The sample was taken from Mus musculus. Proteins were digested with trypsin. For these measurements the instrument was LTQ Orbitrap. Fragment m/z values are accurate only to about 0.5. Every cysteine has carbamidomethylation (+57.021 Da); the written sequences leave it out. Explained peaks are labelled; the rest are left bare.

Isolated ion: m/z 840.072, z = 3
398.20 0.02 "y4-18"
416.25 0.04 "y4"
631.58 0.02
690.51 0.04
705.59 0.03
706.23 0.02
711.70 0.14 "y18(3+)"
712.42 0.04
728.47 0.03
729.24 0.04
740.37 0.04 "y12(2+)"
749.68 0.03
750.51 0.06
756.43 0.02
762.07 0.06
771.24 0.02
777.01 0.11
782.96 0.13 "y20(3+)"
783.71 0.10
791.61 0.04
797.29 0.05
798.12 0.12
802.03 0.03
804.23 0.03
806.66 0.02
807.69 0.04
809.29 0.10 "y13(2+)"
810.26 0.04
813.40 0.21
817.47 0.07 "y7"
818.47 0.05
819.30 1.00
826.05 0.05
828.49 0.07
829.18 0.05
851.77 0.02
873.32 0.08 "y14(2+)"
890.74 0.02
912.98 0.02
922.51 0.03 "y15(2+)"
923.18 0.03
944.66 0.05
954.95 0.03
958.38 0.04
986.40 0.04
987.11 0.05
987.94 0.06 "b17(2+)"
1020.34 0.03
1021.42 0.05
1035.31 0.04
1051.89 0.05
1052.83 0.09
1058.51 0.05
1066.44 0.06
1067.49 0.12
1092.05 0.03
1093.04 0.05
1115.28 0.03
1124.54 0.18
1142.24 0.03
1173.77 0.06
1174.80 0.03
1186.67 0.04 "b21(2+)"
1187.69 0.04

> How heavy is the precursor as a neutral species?
Multiplying (m/z − 1.00728) by 3 gives a neutral mass of 2517.194 Da.

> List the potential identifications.
TAVDCGAVKHCQQM(+15.99)VWSKPTAK (confidence 0.99)

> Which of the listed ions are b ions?
b17 and b21.

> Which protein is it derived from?
Prosaposin (Psap, Q61207), residues 38 to 59.